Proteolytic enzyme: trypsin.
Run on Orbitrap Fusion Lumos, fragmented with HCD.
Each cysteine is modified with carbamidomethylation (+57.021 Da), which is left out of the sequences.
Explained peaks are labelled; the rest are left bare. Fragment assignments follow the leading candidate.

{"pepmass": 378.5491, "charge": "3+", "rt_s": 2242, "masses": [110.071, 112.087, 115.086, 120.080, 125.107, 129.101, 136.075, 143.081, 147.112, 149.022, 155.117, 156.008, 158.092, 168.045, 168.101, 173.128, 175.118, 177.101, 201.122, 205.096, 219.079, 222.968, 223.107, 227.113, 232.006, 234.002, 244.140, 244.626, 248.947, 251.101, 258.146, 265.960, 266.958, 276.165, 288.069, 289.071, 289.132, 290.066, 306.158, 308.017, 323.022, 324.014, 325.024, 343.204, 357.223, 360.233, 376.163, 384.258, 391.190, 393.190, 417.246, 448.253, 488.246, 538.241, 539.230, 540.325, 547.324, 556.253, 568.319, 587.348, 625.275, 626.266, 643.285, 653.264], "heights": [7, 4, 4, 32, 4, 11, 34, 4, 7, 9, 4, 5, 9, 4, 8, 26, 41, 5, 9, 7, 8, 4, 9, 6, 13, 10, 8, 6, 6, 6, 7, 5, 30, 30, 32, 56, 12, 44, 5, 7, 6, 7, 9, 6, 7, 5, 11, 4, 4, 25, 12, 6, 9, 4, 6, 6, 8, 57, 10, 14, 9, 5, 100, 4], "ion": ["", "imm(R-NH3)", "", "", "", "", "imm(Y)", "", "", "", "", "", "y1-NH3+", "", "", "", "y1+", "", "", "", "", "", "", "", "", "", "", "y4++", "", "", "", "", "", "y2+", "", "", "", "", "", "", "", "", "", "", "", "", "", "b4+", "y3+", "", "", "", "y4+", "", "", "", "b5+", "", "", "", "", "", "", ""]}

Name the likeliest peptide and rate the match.
  KGVVYVPDTR | 0.99

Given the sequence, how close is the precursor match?
The theoretical value, m/z 378.5486, yields a relative error of +1.2 ppm.